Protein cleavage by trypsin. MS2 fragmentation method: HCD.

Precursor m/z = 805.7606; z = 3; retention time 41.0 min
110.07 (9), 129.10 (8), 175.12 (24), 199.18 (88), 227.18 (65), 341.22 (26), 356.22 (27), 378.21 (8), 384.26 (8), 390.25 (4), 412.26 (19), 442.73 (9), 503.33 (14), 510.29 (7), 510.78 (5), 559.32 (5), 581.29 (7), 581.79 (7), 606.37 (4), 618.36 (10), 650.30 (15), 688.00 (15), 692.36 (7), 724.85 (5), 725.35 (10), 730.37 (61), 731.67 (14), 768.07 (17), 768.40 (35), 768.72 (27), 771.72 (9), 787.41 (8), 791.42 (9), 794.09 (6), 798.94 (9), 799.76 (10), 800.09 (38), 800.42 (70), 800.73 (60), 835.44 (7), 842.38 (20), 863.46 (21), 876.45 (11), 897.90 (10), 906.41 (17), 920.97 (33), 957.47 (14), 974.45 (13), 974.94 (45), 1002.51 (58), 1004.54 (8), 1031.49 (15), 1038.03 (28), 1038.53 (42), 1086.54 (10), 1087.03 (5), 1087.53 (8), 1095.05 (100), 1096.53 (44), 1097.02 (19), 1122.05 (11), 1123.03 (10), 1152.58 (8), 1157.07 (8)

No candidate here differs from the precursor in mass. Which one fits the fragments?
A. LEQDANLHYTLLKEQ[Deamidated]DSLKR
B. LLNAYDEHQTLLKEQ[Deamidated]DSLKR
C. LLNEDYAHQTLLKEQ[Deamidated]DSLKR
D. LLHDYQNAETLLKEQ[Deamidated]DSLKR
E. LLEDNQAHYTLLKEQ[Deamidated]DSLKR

B.

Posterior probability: 99%
Annotation:
175.12 → y1
503.33 → y4
618.36 → y5
876.45 → y7
1004.54 → y8
559.32 → y9++
798.94 → y13++
863.46 → y14++
920.97 → y15++
1002.51 → y16++
1038.03 → y17++
692.36 → y17+++
1095.05 → y18++
768.07 → y19+++
227.18 → b2
341.22 → b3
412.26 → b4
730.37 → y6-NH3
1086.54 → y18-NH3++
199.18 → a2
384.26 → a4
799.76 → prec-H2O+++
800.09 → prec-NH3+++
110.07 → H immonium
768.40 → y19+++ iso1
800.42 → prec-NH3+++ iso1
1038.53 → y17++ iso1